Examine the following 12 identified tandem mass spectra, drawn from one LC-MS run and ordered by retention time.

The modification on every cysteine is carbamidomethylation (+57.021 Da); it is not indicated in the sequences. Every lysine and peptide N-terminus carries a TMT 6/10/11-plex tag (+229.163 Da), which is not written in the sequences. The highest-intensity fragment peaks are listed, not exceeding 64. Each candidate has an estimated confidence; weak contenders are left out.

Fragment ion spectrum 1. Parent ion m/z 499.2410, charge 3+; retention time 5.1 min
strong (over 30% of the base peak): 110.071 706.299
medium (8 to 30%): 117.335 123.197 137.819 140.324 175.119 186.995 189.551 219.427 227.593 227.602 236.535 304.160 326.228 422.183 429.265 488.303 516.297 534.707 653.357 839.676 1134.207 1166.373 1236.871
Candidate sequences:
  AQSHHGSEEER: 99%
Fragment matches: [(110.071, "immonium H"), (706.299, "y6"), (653.357, "b4"), (516.297, "b3"), (422.183, "y7^2"), (175.119, "y1"), (488.303, "a3"), (304.160, "y2"), (429.265, "b2")]

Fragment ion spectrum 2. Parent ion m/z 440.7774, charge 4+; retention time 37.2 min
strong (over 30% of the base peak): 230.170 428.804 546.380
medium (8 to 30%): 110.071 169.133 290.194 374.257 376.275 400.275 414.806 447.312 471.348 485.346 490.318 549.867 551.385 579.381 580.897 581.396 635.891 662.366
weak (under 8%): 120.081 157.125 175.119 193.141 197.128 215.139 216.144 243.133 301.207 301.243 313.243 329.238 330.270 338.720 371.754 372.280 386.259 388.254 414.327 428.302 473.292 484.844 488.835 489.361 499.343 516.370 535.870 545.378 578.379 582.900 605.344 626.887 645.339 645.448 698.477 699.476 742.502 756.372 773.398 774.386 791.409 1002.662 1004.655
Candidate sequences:
  AVVKLEGDNK: 99%
Fragment matches: [(428.804, "b4^2"), (230.170, "whole tag"), (376.275, "y1"), (485.346, "b5^2"), (400.275, "b2"), (490.318, "y2"), (471.348, "a3"), (662.366, "y4"), (549.867, "b6^2"), (635.891, "b8^2"), (301.207, "b1"), (499.343, "b3"), (645.339, "y4-NH3"), (578.379, "b7^2"), (473.292, "y2-NH3"), (605.344, "y3"), (243.133, "internal LE"), (774.386, "y5-NH3"), (215.139, "internal LE-CO"), (773.398, "y5-H2O"), (372.280, "a2"), (626.887, "b8-H2O^2"), (791.409, "y5")]

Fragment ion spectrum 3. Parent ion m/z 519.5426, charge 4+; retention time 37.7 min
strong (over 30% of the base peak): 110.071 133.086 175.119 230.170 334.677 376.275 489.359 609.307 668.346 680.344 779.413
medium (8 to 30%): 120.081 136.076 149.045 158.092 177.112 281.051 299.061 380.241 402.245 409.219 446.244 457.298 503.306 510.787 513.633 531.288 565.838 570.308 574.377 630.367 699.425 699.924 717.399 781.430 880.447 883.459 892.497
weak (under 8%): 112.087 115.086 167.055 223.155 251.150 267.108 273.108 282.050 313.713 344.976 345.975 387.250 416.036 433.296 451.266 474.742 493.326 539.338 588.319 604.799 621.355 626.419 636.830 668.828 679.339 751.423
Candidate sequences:
  RDVM[Oxidation]NSPYQIHIK: 99%
Fragment matches: [(110.071, "immonium H"), (376.275, "y1"), (230.170, "whole tag"), (779.413, "y11-NH3^2"), (489.359, "y2"), (136.076, "immonium Y"), (626.419, "y3"), (604.799, "b8^2"), (112.087, "immonium R-NH3"), (474.742, "b6^2"), (668.828, "b9^2"), (313.713, "y3^2"), (251.150, "b2^2")]

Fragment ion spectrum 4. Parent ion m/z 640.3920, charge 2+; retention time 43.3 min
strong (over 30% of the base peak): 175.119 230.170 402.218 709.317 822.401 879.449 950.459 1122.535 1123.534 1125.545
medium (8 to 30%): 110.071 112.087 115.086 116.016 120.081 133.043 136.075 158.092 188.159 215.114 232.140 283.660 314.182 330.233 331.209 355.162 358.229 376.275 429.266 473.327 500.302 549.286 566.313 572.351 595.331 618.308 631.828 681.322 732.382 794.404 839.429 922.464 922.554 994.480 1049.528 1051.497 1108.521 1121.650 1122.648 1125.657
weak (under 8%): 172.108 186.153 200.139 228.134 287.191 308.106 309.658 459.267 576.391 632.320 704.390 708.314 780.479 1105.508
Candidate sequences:
  QAAGFSLK: 90%
Fragment matches: [(230.170, "whole tag"), (376.275, "y1"), (330.233, "a1"), (358.229, "b1"), (429.266, "b2"), (120.081, "immonium F"), (922.554, "y7"), (500.302, "b3"), (576.391, "y3"), (704.390, "b5"), (780.479, "y5")]
Probably co-isolated: GDFCIQVGR, 2+, precursor 640.83. Ions: y1 175.119, y2 232.140, y3 331.209, b2 402.218, y4 459.267, b3 549.286, y5 572.351, b4 709.317, y6 732.382, b5 822.401, y7 879.449, b6 950.459, y8 994.480, b7 1049.528

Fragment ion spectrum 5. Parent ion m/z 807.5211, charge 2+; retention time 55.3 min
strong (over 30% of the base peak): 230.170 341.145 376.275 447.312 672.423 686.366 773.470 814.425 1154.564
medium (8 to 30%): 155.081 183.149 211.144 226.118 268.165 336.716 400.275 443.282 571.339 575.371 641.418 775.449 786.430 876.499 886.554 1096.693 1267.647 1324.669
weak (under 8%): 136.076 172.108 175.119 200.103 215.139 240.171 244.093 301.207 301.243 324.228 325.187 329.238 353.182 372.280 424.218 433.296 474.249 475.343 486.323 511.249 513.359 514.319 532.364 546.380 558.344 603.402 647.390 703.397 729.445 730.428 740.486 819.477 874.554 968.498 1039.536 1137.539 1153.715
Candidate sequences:
  AVIQVSQIVAK: 90%
Fragment matches: [(376.275, "y1"), (230.170, "whole tag"), (447.312, "y2"), (641.418, "b4"), (400.275, "b2"), (301.207, "b1"), (874.554, "y6"), (513.359, "b3"), (546.380, "y3"), (740.486, "b5"), (372.280, "a2")]
Probably co-isolated: VNAGDQPGADLGPLITPQAK, 3+, precursor 807.46. Ions: b2 443.282, b3 514.319, b4 571.339, y3 575.371, y4 672.423, b5 686.366, y5 773.470, b6 814.425, y6 886.554, b8 968.498, b9 1039.536, y8 1096.693, y9 1153.715, b10 1154.564, b11 1267.647, b12 1324.669

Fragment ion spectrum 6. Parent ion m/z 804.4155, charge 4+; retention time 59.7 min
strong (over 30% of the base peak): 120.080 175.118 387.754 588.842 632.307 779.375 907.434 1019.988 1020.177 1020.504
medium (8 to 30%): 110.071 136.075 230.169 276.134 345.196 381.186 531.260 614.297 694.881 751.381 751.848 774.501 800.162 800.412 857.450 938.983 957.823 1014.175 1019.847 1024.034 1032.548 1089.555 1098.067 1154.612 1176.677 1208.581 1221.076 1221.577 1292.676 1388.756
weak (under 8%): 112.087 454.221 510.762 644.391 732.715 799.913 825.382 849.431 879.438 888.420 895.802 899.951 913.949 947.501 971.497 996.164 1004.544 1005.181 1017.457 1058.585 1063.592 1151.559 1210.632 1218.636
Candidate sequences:
  DGETFQLMGLYGREPDLSSDIKER: 99%
Fragment matches: [(588.842, "y8^2"), (120.080, "immonium F"), (387.754, "y4^2"), (907.434, "b6"), (632.307, "b4"), (175.118, "y1"), (1019.988, "b16^2"), (779.375, "b5"), (230.169, "whole tag"), (1221.577, "b20^2 M+1"), (531.260, "b3"), (1098.067, "y17^2"), (694.881, "y10^2"), (1032.548, "y16^2"), (800.412, "precursor-NH3^4 M+1"), (1221.076, "b20^2"), (136.075, "immonium Y"), (800.162, "precursor-NH3^4"), (1024.034, "y16-NH3^2"), (345.196, "b1"), (614.297, "b4-H2O"), (1014.175, "b23^3"), (1154.612, "y18^2"), (774.501, "y4"), (1089.555, "y17-NH3^2"), (938.983, "y14-NH3^2"), (857.450, "y13-NH3^2"), (1176.677, "y8"), (1388.756, "y10"), (276.134, "internal FQ"), (1208.581, "b9"), (751.381, "a5"), (849.431, "b13^2"), (913.949, "b14^2"), (947.501, "y14^2"), (879.438, "a6"), (1151.559, "b8"), (799.913, "precursor-H2O^4"), (644.391, "y3-NH3"), (112.087, "immonium R-NH3"), (1218.636, "y19^2"), (1063.592, "y7")]

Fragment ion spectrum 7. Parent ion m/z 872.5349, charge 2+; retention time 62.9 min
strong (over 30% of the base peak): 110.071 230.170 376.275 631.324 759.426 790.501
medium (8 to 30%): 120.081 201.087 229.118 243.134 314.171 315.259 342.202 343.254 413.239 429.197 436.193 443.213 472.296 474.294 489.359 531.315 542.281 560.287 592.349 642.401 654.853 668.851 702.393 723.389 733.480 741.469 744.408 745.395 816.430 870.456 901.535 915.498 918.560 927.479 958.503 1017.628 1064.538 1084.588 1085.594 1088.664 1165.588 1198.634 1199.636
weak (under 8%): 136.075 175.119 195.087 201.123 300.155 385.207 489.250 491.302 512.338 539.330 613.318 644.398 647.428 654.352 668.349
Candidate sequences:
  LEVAVLQDSIAK: 90%
Fragment matches: [(230.170, "whole tag"), (376.275, "y1"), (343.254, "b1"), (315.259, "a1"), (472.296, "b2"), (642.401, "b4"), (741.469, "b5"), (647.428, "y4")]

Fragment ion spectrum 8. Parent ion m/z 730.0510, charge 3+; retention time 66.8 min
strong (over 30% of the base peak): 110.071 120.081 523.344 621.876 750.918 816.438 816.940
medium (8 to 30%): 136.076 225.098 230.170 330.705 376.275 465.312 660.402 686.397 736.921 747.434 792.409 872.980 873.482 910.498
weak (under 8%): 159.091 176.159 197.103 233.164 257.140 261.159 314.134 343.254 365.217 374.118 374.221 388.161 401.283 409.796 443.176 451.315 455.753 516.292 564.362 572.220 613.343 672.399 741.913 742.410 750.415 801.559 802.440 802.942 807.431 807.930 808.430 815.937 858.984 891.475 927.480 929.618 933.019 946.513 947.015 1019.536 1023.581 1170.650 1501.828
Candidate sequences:
  AQFSEVQLEWQPPPFR: 90%
Fragment matches: [(120.081, "immonium F"), (230.170, "whole tag"), (792.409, "b5"), (613.343, "y5"), (159.091, "immonium W"), (1019.536, "b7"), (891.475, "b6"), (927.480, "y7"), (516.292, "y4")]
Probably co-isolated: LKTQPTDEEMLFIYSHFK, 4+, precursor 729.41. Ions: y1 376.275, y2 523.344, y3 660.402, y4 747.434, b3 801.559, y5 910.498, b4 929.618, y6 1023.581, y7 1170.650

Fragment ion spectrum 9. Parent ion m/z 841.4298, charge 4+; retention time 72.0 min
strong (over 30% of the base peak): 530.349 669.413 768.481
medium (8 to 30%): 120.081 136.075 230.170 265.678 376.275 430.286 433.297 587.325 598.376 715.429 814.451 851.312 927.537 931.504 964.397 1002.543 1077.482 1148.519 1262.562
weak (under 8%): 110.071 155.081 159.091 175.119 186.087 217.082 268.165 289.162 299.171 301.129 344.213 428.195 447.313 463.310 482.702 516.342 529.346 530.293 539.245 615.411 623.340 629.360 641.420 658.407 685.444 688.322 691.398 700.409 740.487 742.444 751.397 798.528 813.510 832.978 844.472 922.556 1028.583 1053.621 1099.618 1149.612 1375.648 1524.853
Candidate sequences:
  TVPAAVPGICFLSGGM[Oxidation]SEEDATLNLNAINR: 90%
Fragment matches: [(768.481, "b6"), (669.413, "b5"), (120.081, "immonium F"), (230.170, "whole tag"), (430.286, "b2"), (814.451, "y7"), (587.325, "y5"), (598.376, "b4"), (927.537, "y8"), (1028.583, "y9"), (299.171, "internal LNA"), (700.409, "y6"), (175.119, "y1"), (1524.853, "b13-H2O"), (268.165, "internal VPA"), (641.420, "a5"), (289.162, "y2"), (1099.618, "y10"), (428.195, "internal PGIC"), (740.487, "a6"), (922.556, "b8")]

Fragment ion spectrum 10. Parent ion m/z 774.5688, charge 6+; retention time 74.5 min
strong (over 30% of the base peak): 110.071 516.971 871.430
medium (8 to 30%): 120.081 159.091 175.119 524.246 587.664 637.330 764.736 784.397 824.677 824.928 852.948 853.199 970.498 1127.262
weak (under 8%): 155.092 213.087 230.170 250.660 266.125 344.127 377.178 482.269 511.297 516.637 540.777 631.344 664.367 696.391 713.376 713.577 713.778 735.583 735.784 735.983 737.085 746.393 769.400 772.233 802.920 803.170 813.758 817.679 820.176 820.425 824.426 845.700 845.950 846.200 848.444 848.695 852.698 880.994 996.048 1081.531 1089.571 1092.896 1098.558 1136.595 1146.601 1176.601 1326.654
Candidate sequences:
  RNPQTHLKDPDMVWDFWSLRPESLHQVSFLFSDR: 99%
Fragment matches: [(110.071, "immonium H"), (516.971, "b9^3"), (871.430, "y7"), (970.498, "y8"), (587.664, "b11^3"), (175.119, "y1"), (764.736, "b15^3"), (524.246, "y4"), (784.397, "y6"), (120.081, "immonium F"), (637.330, "y5"), (159.091, "immonium W"), (1098.558, "y9"), (631.344, "b12^3"), (1136.595, "b24^3"), (664.367, "b13^3"), (880.994, "b11^2"), (1146.601, "b15^2"), (813.758, "b16^3"), (230.170, "whole tag"), (344.127, "internal PDM"), (213.087, "internal DP"), (377.178, "y3"), (996.048, "b13^2"), (482.269, "b6^2"), (1081.531, "y9-NH3"), (540.777, "y9-H2O^2"), (250.660, "b2^2"), (266.125, "internal HQ"), (1326.654, "y21^2")]

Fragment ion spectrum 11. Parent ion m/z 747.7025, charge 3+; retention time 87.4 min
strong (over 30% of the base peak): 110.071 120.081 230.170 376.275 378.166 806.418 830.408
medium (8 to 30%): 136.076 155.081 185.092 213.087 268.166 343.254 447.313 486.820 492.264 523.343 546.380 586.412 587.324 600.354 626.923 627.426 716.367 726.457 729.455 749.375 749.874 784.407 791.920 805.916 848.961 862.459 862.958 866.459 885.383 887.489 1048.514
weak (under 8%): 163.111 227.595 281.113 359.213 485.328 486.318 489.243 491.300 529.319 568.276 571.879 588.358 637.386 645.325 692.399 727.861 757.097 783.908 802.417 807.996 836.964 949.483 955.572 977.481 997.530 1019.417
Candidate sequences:
  EEVENFASNFSLPGLPDF: 99%
Fragment matches: [(120.081, "immonium F"), (230.170, "whole tag"), (378.166, "y3"), (830.408, "b5"), (716.367, "b4"), (587.324, "b3"), (268.166, "internal LPG"), (1048.514, "b7"), (949.483, "a6"), (977.481, "b6"), (645.325, "y6"), (281.113, "y2"), (802.417, "a5"), (359.213, "b1")]

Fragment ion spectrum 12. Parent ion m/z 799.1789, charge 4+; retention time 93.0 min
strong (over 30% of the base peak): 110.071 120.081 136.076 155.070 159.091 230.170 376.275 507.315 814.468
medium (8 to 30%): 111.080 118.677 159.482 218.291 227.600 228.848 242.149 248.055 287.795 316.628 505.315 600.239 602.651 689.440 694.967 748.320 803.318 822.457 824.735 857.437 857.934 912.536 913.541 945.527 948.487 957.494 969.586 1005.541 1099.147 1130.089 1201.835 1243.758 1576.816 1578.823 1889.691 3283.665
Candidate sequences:
  LADQDSSIEIFQHISLMTLDTVMK: 90%
Fragment matches: [(507.315, "y2"), (120.081, "immonium F"), (376.275, "y1"), (230.170, "whole tag"), (110.071, "immonium H"), (948.487, "b15-H2O^2"), (857.934, "b13^2 M+1"), (1576.816, "b12"), (957.494, "b15^2"), (822.457, "y5"), (857.437, "b13^2"), (1130.089, "b18^2")]

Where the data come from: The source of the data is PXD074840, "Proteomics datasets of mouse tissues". In terms of species, the sample is from Mus musculus. Conditions of this sample: strain: C57BL/6N; sex: male and female mixed in TMT set. The peptides result from digestion with trypsin. Peptides were fragmented with HCD and the spectra were recorded on Orbitrap Exploris 240.